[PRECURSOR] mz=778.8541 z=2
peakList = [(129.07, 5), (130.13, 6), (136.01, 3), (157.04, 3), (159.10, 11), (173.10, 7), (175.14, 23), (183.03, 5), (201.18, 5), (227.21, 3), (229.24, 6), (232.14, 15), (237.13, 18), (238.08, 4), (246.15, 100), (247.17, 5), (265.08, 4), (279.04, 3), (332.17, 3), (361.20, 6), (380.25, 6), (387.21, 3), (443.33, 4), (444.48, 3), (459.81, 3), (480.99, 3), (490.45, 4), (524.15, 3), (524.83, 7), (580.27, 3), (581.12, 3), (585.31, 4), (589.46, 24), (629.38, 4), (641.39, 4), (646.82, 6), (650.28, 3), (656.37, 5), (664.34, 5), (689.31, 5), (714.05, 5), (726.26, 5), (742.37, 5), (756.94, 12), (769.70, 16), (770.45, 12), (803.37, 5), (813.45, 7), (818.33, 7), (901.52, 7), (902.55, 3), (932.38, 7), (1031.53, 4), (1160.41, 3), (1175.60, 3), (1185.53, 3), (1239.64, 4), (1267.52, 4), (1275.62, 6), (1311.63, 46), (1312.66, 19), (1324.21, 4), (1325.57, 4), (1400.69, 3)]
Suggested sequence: TYDESMALREDAR, secure
Modified residues: none
Theoretical neutral mass: 1555.6937 Da
Precursor error: -0.0 ppm
Share of listed intensity explained: 57%
Protein match: FAD-dependent pyridine nucleotide-disulfide oxidoreductase (MSMEI_1381, I7G5J6)
Order taken from the database: T1-Y2, S5-E10
Peaks accounted for: Imm-Y (136.01) | y(1) (175.14) | y(2)-NH3 (229.24) | a(2) (237.13) | y(2) (246.15) | b(2) (265.08) | y(3) (361.20) | y(9) 2+ (524.83) | y(10) 2+ (589.46) | y(5)-NH3 (629.38) | y(11) 2+ (646.82) | y(6)-NH3 (742.37) | precursor-H2O 2+ (769.70) | y(7)-NH3 (813.45) | y(9)-NH3 (1031.53) | y(11)-NH3 (1275.62) | b(11) (1311.63) | b(11) 13C (1312.66)

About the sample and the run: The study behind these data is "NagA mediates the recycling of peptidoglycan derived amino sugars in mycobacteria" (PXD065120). Sample from Mycolicibacterium smegmatis. Recorded for this sample: material: whole cells; medium: Middlebrook 7H9; time: mid-exponential phase (OD600 0.8); genotype: wild type. Enzyme used for proteolysis: trypsin. Mass spectrometer: Orbitrap Fusion. Fragments were measured at unit resolution, so match them within 0.5 m/z.